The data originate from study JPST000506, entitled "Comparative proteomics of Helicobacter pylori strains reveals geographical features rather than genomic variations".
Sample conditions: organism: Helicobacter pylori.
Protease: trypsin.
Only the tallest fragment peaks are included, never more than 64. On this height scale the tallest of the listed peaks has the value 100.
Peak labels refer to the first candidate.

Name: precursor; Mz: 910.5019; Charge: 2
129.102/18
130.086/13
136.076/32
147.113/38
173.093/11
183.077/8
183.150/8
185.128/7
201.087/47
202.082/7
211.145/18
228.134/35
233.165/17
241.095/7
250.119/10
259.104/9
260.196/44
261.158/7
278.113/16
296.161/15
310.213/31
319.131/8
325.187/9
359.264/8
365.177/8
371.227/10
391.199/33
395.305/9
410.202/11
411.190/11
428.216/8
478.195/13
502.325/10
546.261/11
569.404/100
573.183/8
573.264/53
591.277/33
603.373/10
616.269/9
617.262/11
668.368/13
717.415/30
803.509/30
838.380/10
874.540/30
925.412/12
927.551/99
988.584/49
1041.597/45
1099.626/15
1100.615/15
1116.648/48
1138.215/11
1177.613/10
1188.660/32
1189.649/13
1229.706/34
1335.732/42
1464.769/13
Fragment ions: 147.113: y1, 260.196: y2, 359.264: y3, 569.404: y5, 803.509: y7, 874.540: y8, 988.584: y9, 1116.648: y10, 201.087: b2, 428.216: b4, 591.277: b5, 129.102: y1-H2O, 130.086: y1-NH3, 1099.626: y10-NH3, 183.077: b2-H2O, 296.161: b3-H2O, 410.202: b4-H2O, 411.190: b4-NH3, 573.264: b5-H2O, 173.093: a2, 183.150: internal PL-CO, 185.128: internal AL, 211.145: internal PL, 228.134: internal LN, 250.119: internal NY-CO, 278.113: internal NY, 310.213: internal PLV, 391.199: internal LNY, 136.076: imm. Y
Possible identities: {"EALNYIQNASFPLVIK": "about even", "EALNYLQNASFPLVIK": "less likely"}
These differ only by I and L, which have the same mass.